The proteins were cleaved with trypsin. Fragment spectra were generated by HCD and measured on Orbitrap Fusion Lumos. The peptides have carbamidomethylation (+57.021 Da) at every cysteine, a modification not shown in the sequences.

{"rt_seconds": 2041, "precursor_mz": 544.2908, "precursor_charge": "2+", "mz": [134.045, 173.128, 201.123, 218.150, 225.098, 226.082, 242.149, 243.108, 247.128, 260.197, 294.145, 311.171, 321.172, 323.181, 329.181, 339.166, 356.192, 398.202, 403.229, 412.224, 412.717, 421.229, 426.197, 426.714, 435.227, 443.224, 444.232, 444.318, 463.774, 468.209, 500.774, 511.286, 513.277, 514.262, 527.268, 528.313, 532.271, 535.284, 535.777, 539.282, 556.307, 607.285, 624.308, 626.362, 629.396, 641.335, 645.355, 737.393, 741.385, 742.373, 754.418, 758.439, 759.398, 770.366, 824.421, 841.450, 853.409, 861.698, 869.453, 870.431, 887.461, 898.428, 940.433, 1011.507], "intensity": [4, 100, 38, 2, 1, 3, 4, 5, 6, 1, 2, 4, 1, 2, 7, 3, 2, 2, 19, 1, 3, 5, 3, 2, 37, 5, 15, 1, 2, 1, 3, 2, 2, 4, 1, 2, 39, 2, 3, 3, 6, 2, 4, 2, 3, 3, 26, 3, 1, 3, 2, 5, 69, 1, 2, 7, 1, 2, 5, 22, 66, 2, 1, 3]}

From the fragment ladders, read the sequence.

Neutral precursor mass: 1086.567 Da, from m/z 544.2908 at charge 2+.

Series: y; read from: C-terminus; start: water plus a proton (19.018):
y1 134.045: +115.027 = D
y2 247.128: +113.083 = L/I
y3 403.229: +156.101 = R
y4 532.271: +129.042 = E
y5 645.355: +113.084 = L/I
y6 759.398: +114.043 = N
y7 887.461: +128.063 = Q
Whole peptide (MH+) minus the last y ion: 200.11 = a gap that fits L/I + S, or T + V (order open)

b ions read from the N-terminal end; the starting point is a proton (1.007):
b2 201.123: +200.116 = a gap that fits L/I + S, or T + V (order open)
b3 329.181: +128.058 = Q
b4 443.224: +114.043 = N
b5 556.307: +113.083 = L/I
b7 841.450: +285.143 = a gap that fits E + R, or V + W (order open)
MH+ minus water minus the last b ion: 228.11 = a gap that fits D + L/I, or E + V (order open)

Partial sequence: [200.116 Da]QNLERLD. Any L could be I.

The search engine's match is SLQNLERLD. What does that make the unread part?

Gap 200.116 -> SL (200.116)
Its calculated mass is 1086.567 Da, and the precursor gives 1086.567.

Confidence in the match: 0.99
Peak assignments:
134.045	y1
247.128	y2
403.229	y3
532.271	y4
645.355	y5
323.181	y5 2+
759.398	y6
887.461	y7
444.232	y7 2+
500.774	y8 2+
201.123	b2
329.181	b3
443.224	b4
556.307	b5
841.450	b7
421.229	b7 2+
514.262	y4-H2O
741.385	y6-H2O
742.373	y6-NH3
869.453	y7-H2O
870.431	y7-NH3
435.227	y7-H2O 2+
311.171	b3-H2O
426.197	b4-NH3
539.282	b5-NH3
824.421	b7-NH3
412.224	b7-H2O 2+
412.717	b7-NH3 2+
173.128	a2
528.313	a5
535.284	p-H2O 2+
535.777	p-NH3 2+
242.149	internal LQ
243.108	internal QN
356.192	internal LQN
513.277	internal NLER